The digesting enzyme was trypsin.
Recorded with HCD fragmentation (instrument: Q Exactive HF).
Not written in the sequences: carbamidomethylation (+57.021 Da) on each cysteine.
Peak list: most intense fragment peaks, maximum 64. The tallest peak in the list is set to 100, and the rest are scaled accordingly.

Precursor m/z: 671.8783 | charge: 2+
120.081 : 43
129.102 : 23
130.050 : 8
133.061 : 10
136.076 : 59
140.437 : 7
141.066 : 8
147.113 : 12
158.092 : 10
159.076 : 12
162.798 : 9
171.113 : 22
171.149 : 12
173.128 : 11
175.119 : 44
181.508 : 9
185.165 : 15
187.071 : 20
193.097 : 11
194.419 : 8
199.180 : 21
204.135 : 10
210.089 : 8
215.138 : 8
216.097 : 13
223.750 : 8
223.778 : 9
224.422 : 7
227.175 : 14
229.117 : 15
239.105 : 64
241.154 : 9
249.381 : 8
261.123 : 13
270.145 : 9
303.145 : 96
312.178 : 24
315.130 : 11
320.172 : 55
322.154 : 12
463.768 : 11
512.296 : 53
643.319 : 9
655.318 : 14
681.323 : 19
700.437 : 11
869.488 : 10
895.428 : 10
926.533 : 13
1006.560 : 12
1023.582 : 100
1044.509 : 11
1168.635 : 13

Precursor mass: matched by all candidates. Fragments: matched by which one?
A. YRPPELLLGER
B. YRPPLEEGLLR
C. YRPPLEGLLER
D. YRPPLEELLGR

Option A. Matches among the b and y ions: 10 for A, 7 for B, 7 for C and 7 for D.

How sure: confident, 99%
Peak assignments: 175.119 y1, 700.437 y6, 926.533 y8, 463.768 y8 2+, 1023.582 y9, 512.296 y9 2+, 320.172 b2, 643.319 b5, 869.488 b7, 1168.635 b10, 158.092 y1-NH3, 1006.560 y9-NH3, 303.145 b2-NH3, 159.076 int GE-CO, 171.113 int LG, 187.071 int GE, 199.180 int LL-CO, 227.175 int LL, 136.076 Y immonium